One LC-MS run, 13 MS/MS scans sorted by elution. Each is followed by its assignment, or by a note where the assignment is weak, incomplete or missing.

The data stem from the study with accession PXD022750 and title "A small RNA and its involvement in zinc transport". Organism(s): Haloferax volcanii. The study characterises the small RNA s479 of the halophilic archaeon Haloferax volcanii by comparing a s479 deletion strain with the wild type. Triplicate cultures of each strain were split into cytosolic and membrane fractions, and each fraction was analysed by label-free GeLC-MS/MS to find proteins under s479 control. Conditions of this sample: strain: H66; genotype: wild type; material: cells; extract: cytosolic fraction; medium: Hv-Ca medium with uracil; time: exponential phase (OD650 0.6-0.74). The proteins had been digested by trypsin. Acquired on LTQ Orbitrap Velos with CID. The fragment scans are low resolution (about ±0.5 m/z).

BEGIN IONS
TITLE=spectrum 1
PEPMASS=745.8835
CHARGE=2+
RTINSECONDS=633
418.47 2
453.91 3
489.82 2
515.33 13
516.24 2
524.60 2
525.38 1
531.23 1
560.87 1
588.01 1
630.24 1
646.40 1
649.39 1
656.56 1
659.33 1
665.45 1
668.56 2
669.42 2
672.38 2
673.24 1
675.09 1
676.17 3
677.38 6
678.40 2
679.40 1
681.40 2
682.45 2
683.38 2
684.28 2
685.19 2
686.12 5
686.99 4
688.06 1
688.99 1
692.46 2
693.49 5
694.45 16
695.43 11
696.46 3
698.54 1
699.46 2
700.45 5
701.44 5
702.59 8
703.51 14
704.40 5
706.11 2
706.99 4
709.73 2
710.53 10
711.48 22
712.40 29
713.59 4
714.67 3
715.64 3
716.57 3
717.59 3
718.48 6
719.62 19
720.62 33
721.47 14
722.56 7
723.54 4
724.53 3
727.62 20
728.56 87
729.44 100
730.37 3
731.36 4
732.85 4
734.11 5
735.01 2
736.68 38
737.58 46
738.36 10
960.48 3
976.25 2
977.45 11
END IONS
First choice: no peptide assigned

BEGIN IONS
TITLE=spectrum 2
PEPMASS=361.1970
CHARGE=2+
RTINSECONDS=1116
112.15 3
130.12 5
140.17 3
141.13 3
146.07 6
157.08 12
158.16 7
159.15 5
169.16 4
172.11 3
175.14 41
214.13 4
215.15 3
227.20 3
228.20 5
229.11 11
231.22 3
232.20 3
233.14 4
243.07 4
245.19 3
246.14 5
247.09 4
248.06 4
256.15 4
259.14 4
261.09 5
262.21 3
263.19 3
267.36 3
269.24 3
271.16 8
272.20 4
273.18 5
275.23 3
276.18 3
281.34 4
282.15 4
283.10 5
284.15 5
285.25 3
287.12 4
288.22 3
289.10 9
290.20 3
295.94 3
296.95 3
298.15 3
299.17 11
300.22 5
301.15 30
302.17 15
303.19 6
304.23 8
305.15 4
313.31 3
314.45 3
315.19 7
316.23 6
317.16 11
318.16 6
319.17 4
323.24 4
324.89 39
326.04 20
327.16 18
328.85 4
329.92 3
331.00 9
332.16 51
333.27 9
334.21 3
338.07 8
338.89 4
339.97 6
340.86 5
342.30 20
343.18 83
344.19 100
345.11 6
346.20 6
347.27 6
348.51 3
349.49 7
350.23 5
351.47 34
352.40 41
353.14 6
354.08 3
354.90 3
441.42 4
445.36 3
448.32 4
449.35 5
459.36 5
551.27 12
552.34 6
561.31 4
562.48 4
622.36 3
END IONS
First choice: no confident match

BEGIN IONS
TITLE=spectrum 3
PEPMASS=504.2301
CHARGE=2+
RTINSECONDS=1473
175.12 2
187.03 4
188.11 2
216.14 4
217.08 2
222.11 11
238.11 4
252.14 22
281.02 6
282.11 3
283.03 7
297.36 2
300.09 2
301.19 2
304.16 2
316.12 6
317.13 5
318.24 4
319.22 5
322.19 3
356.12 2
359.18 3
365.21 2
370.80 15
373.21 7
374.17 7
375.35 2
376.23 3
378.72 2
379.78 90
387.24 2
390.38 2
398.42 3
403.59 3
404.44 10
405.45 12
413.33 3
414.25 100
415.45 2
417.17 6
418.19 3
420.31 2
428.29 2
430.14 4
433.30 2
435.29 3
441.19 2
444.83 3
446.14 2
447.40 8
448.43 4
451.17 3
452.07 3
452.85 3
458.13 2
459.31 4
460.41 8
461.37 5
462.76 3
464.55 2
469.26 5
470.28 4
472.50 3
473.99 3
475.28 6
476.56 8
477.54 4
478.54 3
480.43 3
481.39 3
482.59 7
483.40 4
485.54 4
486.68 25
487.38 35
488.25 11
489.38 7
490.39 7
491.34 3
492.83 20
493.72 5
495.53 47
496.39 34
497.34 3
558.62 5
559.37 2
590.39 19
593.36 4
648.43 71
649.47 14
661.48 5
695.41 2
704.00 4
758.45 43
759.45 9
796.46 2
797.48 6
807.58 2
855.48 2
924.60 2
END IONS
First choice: not identified

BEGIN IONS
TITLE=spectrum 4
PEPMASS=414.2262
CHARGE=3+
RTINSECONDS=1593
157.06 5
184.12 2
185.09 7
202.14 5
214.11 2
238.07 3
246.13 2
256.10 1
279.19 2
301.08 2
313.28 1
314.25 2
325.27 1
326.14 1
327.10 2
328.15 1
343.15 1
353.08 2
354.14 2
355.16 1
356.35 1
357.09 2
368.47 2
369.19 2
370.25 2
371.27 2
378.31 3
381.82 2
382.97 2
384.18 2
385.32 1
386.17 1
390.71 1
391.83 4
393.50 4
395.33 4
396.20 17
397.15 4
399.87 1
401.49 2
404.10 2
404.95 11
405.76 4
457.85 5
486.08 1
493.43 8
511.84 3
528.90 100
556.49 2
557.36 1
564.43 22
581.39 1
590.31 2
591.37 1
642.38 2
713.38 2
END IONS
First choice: LAAAELDEPRR
Conf.: 0.95
Assigned peaks: 279.19 y4^2, 393.50 y6^2, 457.85 y7^2, 493.43 y8^2, 528.90 y9^2, 564.43 y10^2, 185.09 b2, 238.07 b3-18

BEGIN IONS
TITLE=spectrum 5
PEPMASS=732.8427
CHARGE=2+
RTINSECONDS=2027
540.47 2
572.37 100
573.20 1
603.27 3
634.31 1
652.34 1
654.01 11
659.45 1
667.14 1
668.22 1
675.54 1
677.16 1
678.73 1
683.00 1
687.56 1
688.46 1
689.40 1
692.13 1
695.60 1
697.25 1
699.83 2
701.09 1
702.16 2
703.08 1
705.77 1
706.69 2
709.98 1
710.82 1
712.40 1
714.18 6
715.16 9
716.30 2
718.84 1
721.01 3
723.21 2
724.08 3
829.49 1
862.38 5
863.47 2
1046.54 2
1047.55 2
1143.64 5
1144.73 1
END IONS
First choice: SAYPPSPSLDM(ox)AGR
Conf.: 0.85
Assigned peaks: 862.38 y8, 1046.54 y10, 1143.64 y11, 572.37 y11^2, 654.01 y12^2, 603.27 b6, 724.08 precursor-18^2, 863.47 y8 13C, 1047.55 y10 13C, 1144.73 y11 13C

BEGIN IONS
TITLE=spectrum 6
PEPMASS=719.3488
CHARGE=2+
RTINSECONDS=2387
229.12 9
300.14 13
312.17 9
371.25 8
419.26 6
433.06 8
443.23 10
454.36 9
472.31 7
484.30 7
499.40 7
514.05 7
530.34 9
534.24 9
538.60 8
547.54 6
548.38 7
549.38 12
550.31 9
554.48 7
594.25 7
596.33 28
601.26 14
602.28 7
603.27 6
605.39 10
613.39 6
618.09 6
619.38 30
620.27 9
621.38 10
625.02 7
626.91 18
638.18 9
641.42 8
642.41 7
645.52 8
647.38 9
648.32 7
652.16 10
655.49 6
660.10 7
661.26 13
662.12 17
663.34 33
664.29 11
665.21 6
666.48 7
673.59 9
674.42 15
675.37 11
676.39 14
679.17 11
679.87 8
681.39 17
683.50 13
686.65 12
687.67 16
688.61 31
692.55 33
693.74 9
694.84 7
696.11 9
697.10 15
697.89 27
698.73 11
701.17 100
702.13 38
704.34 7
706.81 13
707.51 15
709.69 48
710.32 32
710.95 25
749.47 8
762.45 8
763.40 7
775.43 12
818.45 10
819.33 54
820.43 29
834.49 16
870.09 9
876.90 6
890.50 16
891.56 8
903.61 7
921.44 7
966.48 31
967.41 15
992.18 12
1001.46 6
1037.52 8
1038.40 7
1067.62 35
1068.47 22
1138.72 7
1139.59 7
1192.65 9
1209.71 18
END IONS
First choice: unassigned

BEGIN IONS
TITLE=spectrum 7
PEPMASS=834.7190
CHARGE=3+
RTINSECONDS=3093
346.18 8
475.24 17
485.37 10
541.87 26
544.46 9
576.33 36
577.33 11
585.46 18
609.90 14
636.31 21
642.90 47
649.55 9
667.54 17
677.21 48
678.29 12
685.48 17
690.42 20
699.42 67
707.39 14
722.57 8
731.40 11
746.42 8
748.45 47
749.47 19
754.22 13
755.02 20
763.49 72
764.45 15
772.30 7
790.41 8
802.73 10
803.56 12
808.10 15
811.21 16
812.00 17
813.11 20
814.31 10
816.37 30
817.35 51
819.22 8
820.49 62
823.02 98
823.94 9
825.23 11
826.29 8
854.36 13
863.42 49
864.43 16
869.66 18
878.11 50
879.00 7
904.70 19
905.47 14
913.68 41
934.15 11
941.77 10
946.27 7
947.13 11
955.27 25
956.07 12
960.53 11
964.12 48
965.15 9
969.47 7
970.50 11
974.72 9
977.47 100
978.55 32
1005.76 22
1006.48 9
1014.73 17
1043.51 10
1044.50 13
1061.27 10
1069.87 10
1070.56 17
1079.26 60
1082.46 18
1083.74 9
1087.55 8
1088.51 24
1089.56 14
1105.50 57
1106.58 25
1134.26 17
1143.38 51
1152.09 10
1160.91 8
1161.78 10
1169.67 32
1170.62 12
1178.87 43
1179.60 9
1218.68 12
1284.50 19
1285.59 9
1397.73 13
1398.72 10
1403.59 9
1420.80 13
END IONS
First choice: unassigned

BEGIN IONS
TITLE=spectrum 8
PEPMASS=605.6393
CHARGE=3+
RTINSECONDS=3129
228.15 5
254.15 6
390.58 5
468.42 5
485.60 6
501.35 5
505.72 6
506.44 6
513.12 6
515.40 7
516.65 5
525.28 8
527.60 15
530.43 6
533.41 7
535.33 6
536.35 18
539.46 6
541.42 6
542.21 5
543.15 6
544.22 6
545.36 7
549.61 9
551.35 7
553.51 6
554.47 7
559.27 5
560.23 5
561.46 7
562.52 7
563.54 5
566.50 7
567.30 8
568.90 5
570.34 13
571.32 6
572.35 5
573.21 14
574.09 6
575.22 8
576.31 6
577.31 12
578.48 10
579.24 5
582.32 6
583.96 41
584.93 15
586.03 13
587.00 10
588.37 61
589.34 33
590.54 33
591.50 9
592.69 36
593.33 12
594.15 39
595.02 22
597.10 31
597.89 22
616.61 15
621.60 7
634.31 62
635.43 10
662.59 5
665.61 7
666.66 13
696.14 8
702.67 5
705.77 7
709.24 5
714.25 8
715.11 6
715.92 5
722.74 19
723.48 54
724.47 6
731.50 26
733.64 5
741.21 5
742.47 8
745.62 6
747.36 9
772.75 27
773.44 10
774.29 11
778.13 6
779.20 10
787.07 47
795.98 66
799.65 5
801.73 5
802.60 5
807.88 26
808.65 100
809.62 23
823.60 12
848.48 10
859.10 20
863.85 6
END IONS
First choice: VTAVNVDDDAALTAFHR
Conf.: 0.80
Assigned peaks: 530.43 y4, 616.61 y11^2, 722.74 y13^2, 772.75 y14^2, 807.88 y15^2, 536.35 b11^2, 592.69 b12^2, 583.96 b12-18^2, 634.31 b13-18^2

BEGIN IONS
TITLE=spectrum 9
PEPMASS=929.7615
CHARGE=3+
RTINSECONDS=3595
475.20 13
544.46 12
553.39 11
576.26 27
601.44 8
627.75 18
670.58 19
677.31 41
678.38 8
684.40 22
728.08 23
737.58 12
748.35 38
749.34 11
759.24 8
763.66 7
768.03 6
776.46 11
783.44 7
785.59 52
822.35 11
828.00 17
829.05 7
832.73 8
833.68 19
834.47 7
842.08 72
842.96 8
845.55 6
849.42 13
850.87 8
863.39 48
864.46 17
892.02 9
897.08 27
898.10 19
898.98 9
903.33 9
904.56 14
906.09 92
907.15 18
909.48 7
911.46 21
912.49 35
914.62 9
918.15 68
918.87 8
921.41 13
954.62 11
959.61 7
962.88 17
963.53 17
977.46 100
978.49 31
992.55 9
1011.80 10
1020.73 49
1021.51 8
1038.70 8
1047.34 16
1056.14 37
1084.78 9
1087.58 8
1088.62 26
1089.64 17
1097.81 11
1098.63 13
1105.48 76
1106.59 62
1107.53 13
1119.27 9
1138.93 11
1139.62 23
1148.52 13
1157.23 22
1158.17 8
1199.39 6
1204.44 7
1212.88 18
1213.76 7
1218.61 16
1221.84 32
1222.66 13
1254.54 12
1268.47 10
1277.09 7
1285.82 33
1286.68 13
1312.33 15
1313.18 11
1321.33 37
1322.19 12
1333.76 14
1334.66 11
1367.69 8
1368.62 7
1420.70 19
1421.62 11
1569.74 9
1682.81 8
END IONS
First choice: not identified

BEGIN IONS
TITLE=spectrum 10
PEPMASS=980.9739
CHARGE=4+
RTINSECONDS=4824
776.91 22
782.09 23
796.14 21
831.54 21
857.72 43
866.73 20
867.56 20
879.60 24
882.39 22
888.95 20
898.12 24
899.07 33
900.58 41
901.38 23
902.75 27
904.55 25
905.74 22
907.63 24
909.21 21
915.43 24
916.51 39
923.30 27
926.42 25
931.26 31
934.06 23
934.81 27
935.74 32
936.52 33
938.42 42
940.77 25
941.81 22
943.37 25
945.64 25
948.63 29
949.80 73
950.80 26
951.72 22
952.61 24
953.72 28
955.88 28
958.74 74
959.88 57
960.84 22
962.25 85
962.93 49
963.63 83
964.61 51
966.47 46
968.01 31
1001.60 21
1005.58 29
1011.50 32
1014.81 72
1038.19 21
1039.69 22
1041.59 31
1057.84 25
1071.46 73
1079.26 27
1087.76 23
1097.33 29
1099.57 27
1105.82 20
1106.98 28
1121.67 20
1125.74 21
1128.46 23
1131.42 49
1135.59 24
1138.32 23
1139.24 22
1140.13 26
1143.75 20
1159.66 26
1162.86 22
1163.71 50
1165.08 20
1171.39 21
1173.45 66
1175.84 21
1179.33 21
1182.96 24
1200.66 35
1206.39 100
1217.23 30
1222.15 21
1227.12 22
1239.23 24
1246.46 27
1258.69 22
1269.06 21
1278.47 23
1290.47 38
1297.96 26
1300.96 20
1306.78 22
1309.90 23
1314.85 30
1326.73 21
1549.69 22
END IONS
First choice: none found

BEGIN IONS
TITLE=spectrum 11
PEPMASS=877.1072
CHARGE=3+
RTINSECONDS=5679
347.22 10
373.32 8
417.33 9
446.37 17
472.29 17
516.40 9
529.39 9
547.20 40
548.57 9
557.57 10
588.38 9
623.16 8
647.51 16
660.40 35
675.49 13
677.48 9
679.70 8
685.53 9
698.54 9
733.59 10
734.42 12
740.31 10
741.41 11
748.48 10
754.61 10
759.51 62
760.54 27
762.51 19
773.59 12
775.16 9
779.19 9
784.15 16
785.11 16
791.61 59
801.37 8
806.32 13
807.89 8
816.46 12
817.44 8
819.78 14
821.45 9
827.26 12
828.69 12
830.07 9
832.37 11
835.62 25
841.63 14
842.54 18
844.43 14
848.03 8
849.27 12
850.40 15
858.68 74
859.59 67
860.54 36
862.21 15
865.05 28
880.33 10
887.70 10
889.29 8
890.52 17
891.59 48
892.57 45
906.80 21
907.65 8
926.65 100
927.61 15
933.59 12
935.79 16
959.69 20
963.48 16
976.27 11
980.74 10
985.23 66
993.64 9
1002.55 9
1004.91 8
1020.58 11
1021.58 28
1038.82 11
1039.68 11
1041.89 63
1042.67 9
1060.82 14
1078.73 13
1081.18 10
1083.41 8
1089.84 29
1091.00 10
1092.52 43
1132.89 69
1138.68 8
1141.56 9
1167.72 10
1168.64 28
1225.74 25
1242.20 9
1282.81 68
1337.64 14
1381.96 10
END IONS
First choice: unassigned

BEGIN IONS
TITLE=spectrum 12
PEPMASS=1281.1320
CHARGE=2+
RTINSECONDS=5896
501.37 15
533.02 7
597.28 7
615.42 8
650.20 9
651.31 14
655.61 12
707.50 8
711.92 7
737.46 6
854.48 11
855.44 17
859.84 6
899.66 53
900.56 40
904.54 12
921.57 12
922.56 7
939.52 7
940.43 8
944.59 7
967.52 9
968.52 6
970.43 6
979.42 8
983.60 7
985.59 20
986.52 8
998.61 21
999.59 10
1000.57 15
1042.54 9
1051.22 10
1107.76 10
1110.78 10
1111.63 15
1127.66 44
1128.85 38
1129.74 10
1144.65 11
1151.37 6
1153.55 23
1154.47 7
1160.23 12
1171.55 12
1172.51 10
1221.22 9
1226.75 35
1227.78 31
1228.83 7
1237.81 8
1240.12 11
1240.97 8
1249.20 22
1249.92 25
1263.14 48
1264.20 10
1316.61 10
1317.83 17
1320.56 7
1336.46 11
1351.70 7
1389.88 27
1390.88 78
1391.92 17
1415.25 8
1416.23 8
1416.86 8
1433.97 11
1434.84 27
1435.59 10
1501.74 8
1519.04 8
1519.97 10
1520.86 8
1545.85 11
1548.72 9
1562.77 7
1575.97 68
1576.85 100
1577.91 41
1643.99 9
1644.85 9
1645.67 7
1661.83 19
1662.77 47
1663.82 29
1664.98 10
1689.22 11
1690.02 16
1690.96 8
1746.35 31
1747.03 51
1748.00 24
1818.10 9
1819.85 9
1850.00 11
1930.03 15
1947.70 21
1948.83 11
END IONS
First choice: no peptide assigned

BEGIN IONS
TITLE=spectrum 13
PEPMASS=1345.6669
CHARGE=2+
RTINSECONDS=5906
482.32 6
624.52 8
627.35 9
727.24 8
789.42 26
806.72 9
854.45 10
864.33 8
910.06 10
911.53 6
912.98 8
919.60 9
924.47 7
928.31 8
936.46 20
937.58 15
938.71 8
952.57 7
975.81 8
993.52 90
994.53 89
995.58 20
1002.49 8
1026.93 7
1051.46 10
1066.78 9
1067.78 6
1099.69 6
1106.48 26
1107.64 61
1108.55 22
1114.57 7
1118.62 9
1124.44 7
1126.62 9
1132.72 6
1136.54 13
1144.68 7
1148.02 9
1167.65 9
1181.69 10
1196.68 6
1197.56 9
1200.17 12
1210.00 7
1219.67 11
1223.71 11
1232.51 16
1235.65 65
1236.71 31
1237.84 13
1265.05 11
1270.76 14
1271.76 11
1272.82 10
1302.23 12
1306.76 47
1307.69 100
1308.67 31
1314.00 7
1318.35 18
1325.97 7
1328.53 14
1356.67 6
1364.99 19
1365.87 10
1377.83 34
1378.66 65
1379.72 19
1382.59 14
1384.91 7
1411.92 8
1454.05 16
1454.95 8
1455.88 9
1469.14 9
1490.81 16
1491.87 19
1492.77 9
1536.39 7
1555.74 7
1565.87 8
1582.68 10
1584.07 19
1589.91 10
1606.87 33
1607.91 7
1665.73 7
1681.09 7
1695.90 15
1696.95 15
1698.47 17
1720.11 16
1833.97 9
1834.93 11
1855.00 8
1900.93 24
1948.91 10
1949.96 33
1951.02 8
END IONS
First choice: not identified